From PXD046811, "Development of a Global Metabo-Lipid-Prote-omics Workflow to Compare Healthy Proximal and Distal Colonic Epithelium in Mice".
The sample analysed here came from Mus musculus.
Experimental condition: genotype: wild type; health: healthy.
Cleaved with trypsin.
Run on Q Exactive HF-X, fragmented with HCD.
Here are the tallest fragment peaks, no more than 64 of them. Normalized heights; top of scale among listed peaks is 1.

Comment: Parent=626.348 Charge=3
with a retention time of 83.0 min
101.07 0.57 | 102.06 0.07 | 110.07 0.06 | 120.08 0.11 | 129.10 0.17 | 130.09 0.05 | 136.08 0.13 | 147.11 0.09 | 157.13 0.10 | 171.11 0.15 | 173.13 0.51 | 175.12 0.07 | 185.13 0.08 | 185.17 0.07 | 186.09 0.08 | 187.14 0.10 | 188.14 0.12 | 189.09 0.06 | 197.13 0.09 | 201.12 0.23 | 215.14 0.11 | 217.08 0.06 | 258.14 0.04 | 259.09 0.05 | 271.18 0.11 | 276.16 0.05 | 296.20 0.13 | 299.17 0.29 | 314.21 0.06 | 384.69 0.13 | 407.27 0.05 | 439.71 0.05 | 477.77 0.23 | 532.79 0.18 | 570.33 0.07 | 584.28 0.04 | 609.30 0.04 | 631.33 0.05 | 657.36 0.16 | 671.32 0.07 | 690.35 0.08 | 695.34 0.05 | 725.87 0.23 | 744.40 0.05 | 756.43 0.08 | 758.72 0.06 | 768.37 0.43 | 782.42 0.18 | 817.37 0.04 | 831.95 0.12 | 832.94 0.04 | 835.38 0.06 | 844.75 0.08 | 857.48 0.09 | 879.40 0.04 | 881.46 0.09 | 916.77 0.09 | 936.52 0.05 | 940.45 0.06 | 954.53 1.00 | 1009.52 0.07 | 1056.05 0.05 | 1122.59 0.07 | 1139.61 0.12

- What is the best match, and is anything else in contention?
  LTVIAEQIQHLQEQAR
How sure: 99%

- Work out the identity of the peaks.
    101.07 immonium Q
  102.06 immonium E
  110.07 immonium H
  175.12 y1
  187.14 a2
  197.13 b2-18
  215.14 b2
  296.20 b3-18
  314.21 b3
  690.35 y11^2
  725.87 y12^2
  744.40 y6
  782.42 y13^2
  831.95 y14^2
  881.46 y7
  1009.52 y8

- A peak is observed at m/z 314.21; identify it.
  The annotation at m/z 314.21 is b3, which stands for the first 3 residues (LTV), charge 1+.